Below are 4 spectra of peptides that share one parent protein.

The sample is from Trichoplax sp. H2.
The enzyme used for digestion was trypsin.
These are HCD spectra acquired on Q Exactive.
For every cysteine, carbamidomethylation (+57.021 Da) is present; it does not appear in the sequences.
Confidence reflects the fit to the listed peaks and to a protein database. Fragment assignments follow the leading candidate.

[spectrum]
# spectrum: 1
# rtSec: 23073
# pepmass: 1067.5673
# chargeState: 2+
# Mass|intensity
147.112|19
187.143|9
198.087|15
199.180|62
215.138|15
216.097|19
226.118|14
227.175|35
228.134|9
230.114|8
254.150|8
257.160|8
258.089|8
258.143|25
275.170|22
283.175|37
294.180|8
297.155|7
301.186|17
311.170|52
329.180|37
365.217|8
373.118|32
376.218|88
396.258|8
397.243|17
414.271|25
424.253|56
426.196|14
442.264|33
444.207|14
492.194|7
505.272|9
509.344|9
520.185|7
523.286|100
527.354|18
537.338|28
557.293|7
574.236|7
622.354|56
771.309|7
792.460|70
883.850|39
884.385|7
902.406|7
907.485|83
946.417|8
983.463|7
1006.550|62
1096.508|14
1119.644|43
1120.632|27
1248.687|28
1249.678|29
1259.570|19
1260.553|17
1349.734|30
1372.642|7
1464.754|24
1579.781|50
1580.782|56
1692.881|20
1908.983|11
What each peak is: 147.112: y1; 187.143: internal TI-28; 198.087: internal GGT-18; 199.180: a2; 215.138: internal TI; 216.097: internal GGT; 227.175: b2; 228.134: internal LGG; 230.114: internal TQ; 257.160: y2-18; 258.143: y2-17; 275.170: y2; 329.180: internal LGGT; 376.218: y3; 414.271: a5; 424.253: b5-18; 442.264: b5; 505.272: y4-18; 523.286: y4; 537.338: b6-18; 622.354: y5; 792.460: y7; 907.485: y8; 1006.550: y9; 1119.644: y10; 1248.687: y11; 1349.734: y12; 1464.754: y13; 1579.781: y14; 1580.782: y14+i
Shortlist:
* LLGGTIDDTELVDGLVFTQK: 99%

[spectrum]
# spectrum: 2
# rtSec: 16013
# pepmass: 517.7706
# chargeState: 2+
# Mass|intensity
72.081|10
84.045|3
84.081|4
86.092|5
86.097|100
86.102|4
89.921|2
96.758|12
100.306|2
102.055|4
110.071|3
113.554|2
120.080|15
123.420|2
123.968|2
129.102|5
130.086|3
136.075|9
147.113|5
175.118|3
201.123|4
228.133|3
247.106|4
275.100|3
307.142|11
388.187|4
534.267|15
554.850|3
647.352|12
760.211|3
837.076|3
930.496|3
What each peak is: 84.045: a1; 84.081: K-17 immonium; 86.097: L/I immonium; 129.102: y1-18; 130.086: y1-17; 136.075: Y immonium; 147.113: y1; 228.133: internal LN; 247.106: a2; 275.100: b2; 307.142: y2; 388.187: b3; 534.267: y4; 647.352: y5
Shortlist:
* [Gln->pyro-Glu]-QYILNLCK: 99%

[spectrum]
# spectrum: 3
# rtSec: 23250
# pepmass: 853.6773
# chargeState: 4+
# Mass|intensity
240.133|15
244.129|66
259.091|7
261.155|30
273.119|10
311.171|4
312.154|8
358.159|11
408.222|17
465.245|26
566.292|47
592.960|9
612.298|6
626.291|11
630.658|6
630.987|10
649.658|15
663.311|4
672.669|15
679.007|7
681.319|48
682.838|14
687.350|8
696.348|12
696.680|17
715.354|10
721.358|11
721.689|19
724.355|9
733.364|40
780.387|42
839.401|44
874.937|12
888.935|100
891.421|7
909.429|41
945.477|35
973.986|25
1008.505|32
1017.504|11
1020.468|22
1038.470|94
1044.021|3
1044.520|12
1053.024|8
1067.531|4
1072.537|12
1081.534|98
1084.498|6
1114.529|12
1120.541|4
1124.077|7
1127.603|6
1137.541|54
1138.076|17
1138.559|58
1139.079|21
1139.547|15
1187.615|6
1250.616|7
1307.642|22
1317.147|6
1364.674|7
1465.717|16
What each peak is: 240.133: b3-18; 244.129: y2-17; 259.091: internal EE; 261.155: y2; 273.119: internal GSAG; 312.154: internal PDV; 358.159: internal VEE; 408.222: y3; 465.245: y4; 566.292: y5; 592.960: b17^3; 626.291: b12^2; 630.658: b18^3; 649.658: b19^3; 663.311: y6-18; 681.319: y6; 682.838: b13^2; 721.358: b22^3; 721.689: b22^3+i; 724.355: b7-18; 733.364: b14^2; 780.387: y7; 839.401: b16^2; 888.935: b17^2; 891.421: y8-18; 909.429: y8; 945.477: b18^2; 973.986: b19^2; 1008.505: b20-18^2; 1017.504: b20^2; 1020.468: y9-18; 1038.470: y9; 1044.021: b21-18^2; 1053.024: b21^2; 1072.537: b22-18^2; 1081.534: b22^2; 1114.529: b11; 1137.541: y10; 1138.076: b23^2; 1187.615: b24^2; 1250.616: y11; 1307.642: y12; 1364.674: b13; 1465.717: b14
Shortlist:
* SLGCRPAASVDHLTPDVLGSAGLVEEVDTGFNK: 99%

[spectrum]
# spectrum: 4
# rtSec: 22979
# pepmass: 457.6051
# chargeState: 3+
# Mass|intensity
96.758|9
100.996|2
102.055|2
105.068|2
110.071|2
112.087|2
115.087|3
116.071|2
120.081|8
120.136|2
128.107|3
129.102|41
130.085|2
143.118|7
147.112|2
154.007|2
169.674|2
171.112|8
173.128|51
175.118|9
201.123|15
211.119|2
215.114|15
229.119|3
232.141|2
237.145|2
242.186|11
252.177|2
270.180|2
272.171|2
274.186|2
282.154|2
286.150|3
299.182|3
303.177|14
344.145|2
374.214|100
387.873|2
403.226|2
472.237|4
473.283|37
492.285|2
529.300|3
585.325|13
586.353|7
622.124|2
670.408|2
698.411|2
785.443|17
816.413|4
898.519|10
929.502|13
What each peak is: 112.087: R-17 immonium; 143.118: internal VA-28; 171.112: internal VA; 173.128: a2; 201.123: b2; 215.114: y2-17; 229.119: internal ID; 232.141: y2; 237.145: y5^2; 242.186: internal LK; 286.150: y3-17; 299.182: internal AAR; 303.177: y3; 344.145: internal IDD; 374.214: y4; 472.237: internal KIDD; 473.283: y5; 529.300: y10^2; 670.408: b6; 785.443: b7; 816.413: y8; 898.519: b8; 929.502: y9
Shortlist:
* SILKIDDLVAARG: 99%

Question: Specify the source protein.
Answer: T-complex protein 1 subunit delta (TRIADDRAFT_63418, B3SAB2, Trichoplax adhaerens).

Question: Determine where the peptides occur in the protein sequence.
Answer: LLGGTIDDTELVDGLVFTQK (205-224), QYILNLCK (275-282), SLGCRPAASVDHLTPDVLGSAGLVEEVDTGFNK (333-365), SILKIDDLVAARG (521-533).

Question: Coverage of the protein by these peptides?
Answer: 14% of the sequence (74 out of 533 residues).